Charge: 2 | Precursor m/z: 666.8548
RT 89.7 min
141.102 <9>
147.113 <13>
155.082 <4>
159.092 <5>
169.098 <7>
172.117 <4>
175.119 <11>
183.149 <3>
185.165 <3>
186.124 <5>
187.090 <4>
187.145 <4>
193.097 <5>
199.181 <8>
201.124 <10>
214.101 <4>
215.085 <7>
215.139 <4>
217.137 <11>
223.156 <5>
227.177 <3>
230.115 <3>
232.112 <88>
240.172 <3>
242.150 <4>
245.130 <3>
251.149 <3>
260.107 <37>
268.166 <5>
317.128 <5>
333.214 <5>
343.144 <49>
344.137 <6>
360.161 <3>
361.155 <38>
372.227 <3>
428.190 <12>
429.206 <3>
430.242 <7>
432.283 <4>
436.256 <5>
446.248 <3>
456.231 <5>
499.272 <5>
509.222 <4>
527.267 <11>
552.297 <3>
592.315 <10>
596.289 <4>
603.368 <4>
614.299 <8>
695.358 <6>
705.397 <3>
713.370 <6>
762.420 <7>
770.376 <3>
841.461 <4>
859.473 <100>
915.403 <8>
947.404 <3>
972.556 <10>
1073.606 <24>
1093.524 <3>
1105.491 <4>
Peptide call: C[Carbamidomethyl]VTLPGIC[Carbamidomethyl]VSVK (0.99)
Modifications: carbamidomethylation on C1 and carbamidomethylation on C8; Chemical formula: C57H101N15O17S2; Monoisotopic mass: 1331.6941 Da; Intensity explained: 69%; Backbone bonds with an ion: 9 of 11; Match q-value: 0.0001; From protein: NAD-dependent epimerase/dehydratase domain-containing protein (101738995, A0A8R1WKB9); Location: 239-250; Taxon: Bombyx mori; Precursor neutral mass: 1331.695 Da
Peak assignments:
mz,ion
859.473,y8
232.112,a2
343.144,b3-H2O
361.155,b3
260.107,b2
1073.606,y10
147.113,y1
527.267,internal PGIC[Carbamidomethyl]V
592.315,y5
972.556,y9
201.124,internal VT
614.299,internal PGIC[Carbamidomethyl]VS
430.242,y8 2+
762.420,y7
456.231,b4-H2O
268.166,internal LPG
333.214,y3
841.461,y8-H2O
187.145,internal TL-CO
155.082,internal PG
432.283,y4
215.139,internal TL
705.397,y6

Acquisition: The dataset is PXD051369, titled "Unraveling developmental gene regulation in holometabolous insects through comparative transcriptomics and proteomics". The sample derives from Bombyx mori. Experimental condition: material: whole animal; time: pupa, day 3 post-pupation; stage: pupa. The protease used was trypsin. Fragment spectra were generated by HCD and measured on Orbitrap Exploris 480.